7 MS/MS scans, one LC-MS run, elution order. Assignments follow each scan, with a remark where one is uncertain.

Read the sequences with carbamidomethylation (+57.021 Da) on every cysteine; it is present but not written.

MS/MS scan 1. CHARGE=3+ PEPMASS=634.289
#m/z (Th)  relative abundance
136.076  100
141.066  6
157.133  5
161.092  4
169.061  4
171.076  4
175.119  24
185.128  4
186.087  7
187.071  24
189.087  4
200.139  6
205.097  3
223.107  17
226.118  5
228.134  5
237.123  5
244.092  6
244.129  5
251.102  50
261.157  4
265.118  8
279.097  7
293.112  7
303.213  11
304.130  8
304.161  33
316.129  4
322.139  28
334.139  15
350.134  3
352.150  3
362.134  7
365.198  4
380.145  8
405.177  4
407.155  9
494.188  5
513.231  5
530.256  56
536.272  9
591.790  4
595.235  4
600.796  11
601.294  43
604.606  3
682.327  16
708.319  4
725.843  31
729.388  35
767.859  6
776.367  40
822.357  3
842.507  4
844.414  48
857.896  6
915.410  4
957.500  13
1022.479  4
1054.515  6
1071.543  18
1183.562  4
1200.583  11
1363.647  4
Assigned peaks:
Y immonium	136.08
internal TS-CO	161.09
b2-H2O	169.06
internal TS-H2O	171.08
y1	175.12
b2	187.07
internal TS	189.09
internal KA	200.14
internal SY-CO	223.11
internal NI	228.13
internal YT-CO	237.12
internal EN	244.09
internal DK	244.13
internal SY	251.10
internal YT	265.12
internal N(deam)Y	279.10
internal YE	293.11
y2	304.16
a3	322.14
internal YTS-H2O	334.14
b3	350.13
internal YTS	352.15
internal N(deam)YT-H2O	362.13
y6^2	365.20
internal N(deam)YT	380.15
internal YEN	407.16
internal SYEN	494.19
y4-NH3	513.23
y4	530.26
y9^2	536.27
y10-H2O^2	591.79
y10^2	600.80
y5	601.29
y11^2	682.33
y12^2	725.84
y6	729.39
y13-NH3^2	767.86
y13^2	776.37
y7	844.41
y14^2	857.90
y15^2	915.41
y8	957.50
y9-NH3	1054.52
y9	1071.54
y10-NH3	1183.56
y10	1200.58
y11	1363.65
Interpretation: AN(deam)YTSYENIDKAPEER (0.98)
Mods: deamidation on N2; Backbone bonds with an ion: 14 of 15

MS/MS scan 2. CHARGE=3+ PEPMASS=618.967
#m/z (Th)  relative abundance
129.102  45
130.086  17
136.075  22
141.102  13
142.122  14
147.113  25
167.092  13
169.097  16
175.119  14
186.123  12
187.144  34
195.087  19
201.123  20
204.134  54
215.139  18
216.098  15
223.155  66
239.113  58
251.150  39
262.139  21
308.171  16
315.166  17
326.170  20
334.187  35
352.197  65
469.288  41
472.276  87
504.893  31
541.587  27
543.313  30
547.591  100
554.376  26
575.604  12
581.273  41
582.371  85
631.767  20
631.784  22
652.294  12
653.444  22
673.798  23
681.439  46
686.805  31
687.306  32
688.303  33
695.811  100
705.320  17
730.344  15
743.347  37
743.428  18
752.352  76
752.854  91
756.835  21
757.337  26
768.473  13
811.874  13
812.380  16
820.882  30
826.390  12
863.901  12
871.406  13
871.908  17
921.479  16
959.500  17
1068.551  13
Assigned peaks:
y1-H2O	129.10
y1-NH3	130.09
y1	147.11
y3^2	167.09
y2-H2O	186.12
a2	187.14
y2	204.13
b2	215.14
internal TGG	216.10
y3-H2O	315.17
b3-H2O	334.19
b3	352.20
y16^3	547.59
y17^3	581.27
b13^2	631.78
y13^2	652.29
y14-H2O^2	686.81
y14-H2O^2 isotope	687.31
y14^2	695.81
b14^2	705.32
y15-H2O^2	743.35
y15^2	752.35
b15-H2O^2	752.85
y16-H2O^2	811.87
y16-H2O^2 isotope	812.38
y16^2	820.88
b16^2	826.39
y17^2	871.41
y17^2 isotope	871.91
Interpretation: ITHISTGGGASLEFLEGK with a calcium ion in place of two protons (+37.947 Da) (unlocalised) (0.90)

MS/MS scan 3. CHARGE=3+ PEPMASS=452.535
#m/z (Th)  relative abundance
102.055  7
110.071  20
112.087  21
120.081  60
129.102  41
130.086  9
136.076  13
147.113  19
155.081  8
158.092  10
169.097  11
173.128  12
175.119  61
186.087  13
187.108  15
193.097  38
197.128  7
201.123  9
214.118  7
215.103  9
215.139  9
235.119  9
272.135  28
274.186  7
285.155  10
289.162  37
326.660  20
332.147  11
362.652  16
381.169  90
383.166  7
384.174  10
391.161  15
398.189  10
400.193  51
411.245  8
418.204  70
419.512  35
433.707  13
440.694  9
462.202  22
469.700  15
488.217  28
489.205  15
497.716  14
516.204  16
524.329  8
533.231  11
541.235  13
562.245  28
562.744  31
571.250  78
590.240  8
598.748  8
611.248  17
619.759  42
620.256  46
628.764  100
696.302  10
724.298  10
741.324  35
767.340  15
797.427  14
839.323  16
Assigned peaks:
E immonium	102.06
R-NH3 immonium	112.09
F immonium	120.08
y1-NH3	158.09
y1	175.12
a2	187.11
internal VP	197.13
internal NV	214.12
b2	215.10
y2-NH3	272.14
y2	289.16
y8^3	332.15
y9^3	381.17
y6^2	391.16
y3-H2O	400.19
y3	418.20
y10^3	419.51
y7^2	440.69
y8-NH3^2	489.21
y8^2	497.72
y9-H2O^2	562.25
y9-H2O^2 isotope	562.74
y9^2	571.25
y10-H2O^2	619.76
y10-NH3^2	620.26
y10^2	628.76
Interpretation: VDFNVPLDENR with a calcium ion in place of two protons (+37.947 Da) (unlocalised) (0.90)

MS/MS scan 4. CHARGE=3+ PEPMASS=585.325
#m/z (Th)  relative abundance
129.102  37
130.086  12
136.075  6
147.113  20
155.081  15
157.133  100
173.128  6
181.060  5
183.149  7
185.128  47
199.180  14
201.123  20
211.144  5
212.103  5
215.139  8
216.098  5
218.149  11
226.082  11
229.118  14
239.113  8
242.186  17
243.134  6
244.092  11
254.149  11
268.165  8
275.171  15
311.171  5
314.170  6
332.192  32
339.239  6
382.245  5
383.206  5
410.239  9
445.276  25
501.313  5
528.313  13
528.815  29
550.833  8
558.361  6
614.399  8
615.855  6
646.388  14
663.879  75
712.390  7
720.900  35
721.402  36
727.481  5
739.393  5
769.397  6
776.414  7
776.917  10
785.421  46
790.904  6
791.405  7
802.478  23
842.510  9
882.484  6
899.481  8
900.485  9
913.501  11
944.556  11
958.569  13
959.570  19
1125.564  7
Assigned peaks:
y1-H2O	129.10
y1-NH3	130.09
y1	147.11
a2	157.13
b2	185.13
y2-NH3	201.12
internal NP	212.10
internal LE-CO	215.14
internal EN-CO	216.10
y2	218.15
internal EN-H2O	226.08
internal LE	243.13
internal EN	244.09
y3	275.17
b3	314.17
y4	332.19
internal PER	383.21
y5	445.28
y11^2	550.83
y6	558.36
y13^2	663.88
y14-NH3^2	712.39
y14^2	720.90
y14^2 isotope	721.40
y15-H2O^2	776.41
y15-H2O^2 isotope	776.92
y15^2	785.42
y10	944.56
b10	1125.56
Interpretation: ALENPERPFAAILGGAK (0.75)

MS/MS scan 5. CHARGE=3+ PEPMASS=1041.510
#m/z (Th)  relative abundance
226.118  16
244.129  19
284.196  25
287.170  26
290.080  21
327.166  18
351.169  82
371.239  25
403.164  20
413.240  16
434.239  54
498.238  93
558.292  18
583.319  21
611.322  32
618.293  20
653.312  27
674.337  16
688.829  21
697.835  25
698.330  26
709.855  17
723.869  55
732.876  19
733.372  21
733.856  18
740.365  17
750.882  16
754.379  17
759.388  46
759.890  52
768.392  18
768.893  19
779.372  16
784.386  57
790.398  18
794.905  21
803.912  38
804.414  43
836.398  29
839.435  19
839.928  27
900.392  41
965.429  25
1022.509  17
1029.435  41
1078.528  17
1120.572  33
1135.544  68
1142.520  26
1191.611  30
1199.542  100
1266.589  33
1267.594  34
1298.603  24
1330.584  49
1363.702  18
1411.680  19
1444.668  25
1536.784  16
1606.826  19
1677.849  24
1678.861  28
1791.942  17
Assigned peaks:
internal ATA-H2O	226.12
internal ATA	244.13
b3	284.20
y3-CH4SO	287.17
internal EC	290.08
y3	351.17
internal LEC	403.16
b4	413.24
y4-CH4SO	434.24
y4	498.24
y5	611.32
b16-H2O^2	723.87
b16^2	732.88
b16^2 isotope	733.37
y6	740.37
b17-H2O^2	759.39
b17-H2O^2 isotope	759.89
b17^2	768.39
b17^2 isotope	768.89
b18-H2O^2	794.91
b18^2	803.91
b18^2 isotope	804.41
y7-CH4SO	836.40
b19^2	839.44
y7	900.39
y8	1029.44
y9-CH4SO	1078.53
b12	1120.57
y10-CH4SO	1135.54
y9	1142.52
b13	1191.61
y10	1199.54
y11-CH4SO	1266.59
y11-CH4SO isotope	1267.59
y11	1330.58
b15	1363.70
b18	1606.83
b19	1677.85
b19 isotope	1678.86
Interpretation: VIAETGAGQHGVATATAAALMGLECEIFM(ox)GK picked at isotope +2 (0.99)
Mods: oxidation on M29; Backbone bonds with an ion: 18 of 30

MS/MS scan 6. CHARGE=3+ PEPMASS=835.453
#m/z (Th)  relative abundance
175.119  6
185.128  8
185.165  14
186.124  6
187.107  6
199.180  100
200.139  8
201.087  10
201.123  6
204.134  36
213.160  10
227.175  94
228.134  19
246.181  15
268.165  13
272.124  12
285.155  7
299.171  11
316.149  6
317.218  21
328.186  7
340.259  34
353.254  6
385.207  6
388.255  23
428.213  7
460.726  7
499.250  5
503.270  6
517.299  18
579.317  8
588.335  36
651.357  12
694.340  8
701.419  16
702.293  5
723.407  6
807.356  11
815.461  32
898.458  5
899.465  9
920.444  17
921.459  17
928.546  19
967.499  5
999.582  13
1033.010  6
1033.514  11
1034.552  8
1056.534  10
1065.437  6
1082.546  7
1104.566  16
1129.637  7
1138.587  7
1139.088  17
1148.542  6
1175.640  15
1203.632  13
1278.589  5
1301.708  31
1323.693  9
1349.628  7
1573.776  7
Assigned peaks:
y2	246.18
b3	285.16
y5	579.32
y12^2	651.36
y6	694.34
b8	807.36
b9	920.44
y8	921.46
y9	1034.55
b11	1104.57
a12	1175.64
b12	1203.63
y12	1301.71
Interpretation: QGVQGISDLIAVPGLINLDFADVK with a sodium ion in place of a proton (+21.982 Da); the site is not settled (0.40)

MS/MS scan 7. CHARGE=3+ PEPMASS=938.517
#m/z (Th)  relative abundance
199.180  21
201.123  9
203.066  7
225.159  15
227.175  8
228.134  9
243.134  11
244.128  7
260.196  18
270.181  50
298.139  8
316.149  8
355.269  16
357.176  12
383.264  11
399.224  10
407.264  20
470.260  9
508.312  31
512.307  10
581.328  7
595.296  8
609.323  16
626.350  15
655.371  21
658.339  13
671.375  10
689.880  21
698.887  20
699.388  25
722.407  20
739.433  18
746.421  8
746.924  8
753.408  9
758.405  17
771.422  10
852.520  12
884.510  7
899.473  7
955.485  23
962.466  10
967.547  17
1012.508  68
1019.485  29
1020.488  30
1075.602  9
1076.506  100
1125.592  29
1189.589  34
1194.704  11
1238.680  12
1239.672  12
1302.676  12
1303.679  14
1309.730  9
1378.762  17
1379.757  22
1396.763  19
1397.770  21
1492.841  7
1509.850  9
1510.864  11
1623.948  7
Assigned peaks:
internal IGG	228.13
b3	270.18
internal DSL-H2O	298.14
internal DSL	316.15
a4	355.27
internal IEN	357.18
b4	383.26
internal GVIE	399.22
internal IENL	470.26
b5	512.31
b6-NH3	609.32
b6	626.35
b12^2	655.37
b13-H2O^2	689.88
b13^2	698.89
b13^2 isotope	699.39
b7-NH3	722.41
b7	739.43
b14-H2O^2	746.42
b14-H2O^2 isotope	746.92
b8	852.52
b9	967.55
b11	1194.70
b12	1309.73
b13-H2O	1378.76
b13-H2O isotope	1379.76
b13	1396.76
b13 isotope	1397.77
b14	1509.85
b14 isotope	1510.86
Interpretation: IGVIENLIDKVDSLIIGGGMAYTFFK (0.40)

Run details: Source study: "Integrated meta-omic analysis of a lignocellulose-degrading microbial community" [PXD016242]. Recorded for this sample: organism: SEM1b microbial consortium (Ruminiclostridium thermocellum, Coprothermobacter proteolyticus, Methanothermobacter thermautotrophicus and others); material: cells from culture; medium: spruce cellulose medium; time: 18 h. The peptides come from proteins digested with trypsin. Peptides were fragmented with HCD and the spectra were recorded on Q Exactive.